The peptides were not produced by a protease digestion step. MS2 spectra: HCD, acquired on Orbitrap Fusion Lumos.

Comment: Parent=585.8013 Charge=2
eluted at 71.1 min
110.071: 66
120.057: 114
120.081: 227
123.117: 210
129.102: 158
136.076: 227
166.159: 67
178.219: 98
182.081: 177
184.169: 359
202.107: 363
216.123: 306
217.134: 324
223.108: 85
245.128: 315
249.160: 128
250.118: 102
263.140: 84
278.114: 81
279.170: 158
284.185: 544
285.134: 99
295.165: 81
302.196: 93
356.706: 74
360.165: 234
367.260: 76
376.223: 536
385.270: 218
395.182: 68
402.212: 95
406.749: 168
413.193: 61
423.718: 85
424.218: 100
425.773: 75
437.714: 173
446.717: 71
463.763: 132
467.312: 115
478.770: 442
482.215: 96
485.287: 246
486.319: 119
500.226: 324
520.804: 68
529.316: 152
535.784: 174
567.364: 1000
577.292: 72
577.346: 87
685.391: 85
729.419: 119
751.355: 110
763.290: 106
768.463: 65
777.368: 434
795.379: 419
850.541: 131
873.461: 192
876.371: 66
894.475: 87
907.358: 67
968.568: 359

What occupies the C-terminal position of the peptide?
Leucine or isoleucine (L/I).

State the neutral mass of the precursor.
Neutral mass = 2 × (m/z − 1.00728) = 1169.588 Da.

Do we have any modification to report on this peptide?
No.

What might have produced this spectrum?
HFQSPPTPFL [99%]

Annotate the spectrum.
279.17 = y2 | 376.22 = y3 | 285.13 = b2 | 413.19 = b3 | 500.23 = b4 | 795.38 = b7 | 446.72 = b8++ | 395.18 = b3-H2O | 482.22 = b4-H2O | 777.37 = b7-H2O | 437.71 = b8-H2O++ | 577.29 = prec-NH3++ | 110.07 = Imm-H | 120.08 = Imm-F

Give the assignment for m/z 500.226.
The ion observed at m/z 500.226 is b4. It represents the first 4 residues (HFQS), charge 1+.

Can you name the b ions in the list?
b2, b3, b4, b7 and b8.

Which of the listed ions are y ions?
y2 and y3.